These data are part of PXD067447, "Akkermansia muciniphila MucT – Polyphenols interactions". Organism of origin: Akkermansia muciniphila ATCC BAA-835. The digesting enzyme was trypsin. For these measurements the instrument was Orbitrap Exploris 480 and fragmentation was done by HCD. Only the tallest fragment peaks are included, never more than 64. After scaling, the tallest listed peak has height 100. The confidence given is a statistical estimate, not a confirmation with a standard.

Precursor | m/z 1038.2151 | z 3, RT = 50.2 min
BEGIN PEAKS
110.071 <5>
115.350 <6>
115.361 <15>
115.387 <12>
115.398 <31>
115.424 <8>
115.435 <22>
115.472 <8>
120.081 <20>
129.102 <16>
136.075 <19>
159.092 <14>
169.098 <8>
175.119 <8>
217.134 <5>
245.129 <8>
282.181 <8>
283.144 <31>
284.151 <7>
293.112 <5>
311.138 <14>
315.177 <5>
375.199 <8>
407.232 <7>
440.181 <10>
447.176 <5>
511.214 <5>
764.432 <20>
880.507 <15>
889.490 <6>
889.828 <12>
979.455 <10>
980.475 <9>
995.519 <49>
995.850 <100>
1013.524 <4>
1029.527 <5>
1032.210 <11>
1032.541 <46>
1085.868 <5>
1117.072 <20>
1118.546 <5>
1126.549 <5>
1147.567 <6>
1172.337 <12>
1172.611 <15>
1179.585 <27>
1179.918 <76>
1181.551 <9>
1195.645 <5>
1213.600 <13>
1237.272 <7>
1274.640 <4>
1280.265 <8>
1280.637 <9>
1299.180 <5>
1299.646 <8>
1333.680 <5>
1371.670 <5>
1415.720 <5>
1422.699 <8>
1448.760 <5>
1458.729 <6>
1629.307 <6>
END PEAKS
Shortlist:
- MWEFLDRFINITAPNIRDFRGLPYK | about even, 60%
- other | about even, 40%
Precursor neutral mass: 3111.623 Da
Annotated peaks: 407.232 = y3, 880.507 = y7, 889.490 = y22+++, 447.176 = b3, 1117.072 = b18++, 129.102 = y1-H2O, 1032.210 = parent-H2O+++, 1032.541 = parent-NH3+++, 283.144 = int APN, 120.081 = imm. F, 136.075 = imm. Y, 159.092 = imm. W, 889.828 = y22+++ isotope